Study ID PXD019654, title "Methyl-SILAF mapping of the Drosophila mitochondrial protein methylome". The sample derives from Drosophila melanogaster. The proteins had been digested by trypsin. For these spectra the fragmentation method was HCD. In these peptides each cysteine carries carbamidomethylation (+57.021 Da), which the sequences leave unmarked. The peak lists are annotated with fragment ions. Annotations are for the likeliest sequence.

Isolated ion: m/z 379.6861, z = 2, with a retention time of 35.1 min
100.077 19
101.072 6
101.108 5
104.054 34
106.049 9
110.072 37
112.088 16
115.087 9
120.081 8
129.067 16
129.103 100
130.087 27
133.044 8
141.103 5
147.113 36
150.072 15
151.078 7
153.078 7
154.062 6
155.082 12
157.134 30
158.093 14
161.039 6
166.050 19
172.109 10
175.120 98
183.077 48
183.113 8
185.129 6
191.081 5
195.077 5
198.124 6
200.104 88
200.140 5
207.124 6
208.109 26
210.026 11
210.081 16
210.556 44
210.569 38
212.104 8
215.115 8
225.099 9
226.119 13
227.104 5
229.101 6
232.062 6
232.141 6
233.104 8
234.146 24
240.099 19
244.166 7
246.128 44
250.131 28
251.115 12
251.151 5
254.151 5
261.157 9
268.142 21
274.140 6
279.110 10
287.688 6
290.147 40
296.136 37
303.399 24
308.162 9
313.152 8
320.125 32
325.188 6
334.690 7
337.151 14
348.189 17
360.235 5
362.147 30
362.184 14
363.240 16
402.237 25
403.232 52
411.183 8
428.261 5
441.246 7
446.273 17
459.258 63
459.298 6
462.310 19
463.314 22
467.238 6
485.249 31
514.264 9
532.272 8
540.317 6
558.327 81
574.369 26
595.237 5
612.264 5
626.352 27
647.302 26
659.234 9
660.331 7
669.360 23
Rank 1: no reliable match
Precursor neutral mass: 757.358 Da